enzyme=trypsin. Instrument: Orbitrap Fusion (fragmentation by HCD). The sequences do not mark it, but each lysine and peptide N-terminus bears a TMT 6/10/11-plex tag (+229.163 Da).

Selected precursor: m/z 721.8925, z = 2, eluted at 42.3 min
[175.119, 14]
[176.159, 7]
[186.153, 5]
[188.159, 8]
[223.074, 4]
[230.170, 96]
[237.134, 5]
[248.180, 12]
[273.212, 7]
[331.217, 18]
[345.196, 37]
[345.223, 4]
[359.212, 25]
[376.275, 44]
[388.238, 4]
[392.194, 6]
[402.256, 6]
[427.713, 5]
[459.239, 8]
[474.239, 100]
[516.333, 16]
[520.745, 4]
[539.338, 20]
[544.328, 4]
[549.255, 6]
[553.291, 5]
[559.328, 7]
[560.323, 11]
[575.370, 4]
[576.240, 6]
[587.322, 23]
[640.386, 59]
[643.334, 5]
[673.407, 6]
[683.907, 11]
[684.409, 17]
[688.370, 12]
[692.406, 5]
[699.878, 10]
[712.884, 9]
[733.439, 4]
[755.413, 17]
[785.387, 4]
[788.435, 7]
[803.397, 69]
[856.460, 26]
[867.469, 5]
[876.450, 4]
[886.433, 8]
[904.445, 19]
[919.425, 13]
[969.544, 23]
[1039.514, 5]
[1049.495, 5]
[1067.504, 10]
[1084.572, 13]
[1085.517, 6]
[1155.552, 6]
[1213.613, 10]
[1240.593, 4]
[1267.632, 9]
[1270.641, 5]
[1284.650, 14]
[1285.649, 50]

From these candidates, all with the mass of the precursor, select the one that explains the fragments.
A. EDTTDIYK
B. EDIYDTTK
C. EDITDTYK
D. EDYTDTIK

It is C, EDITDTYK.

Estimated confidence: 0.99
Peak labels:
y1: 376.275
y2: 539.338
y3: 640.386
y4: 755.413
y5: 856.460
y6: 969.544
y7: 1084.572
b1: 359.212
b2: 474.239
b3: 587.322
b4: 688.370
b5: 803.397
b6: 904.445
b7: 1067.504
b5-H2O: 785.387
b6-H2O: 886.433
b7-H2O: 1049.495
a1: 331.217
a3: 559.328
a6: 876.450
a7: 1039.514
prec-H2O++: 712.884
tag ion: 230.170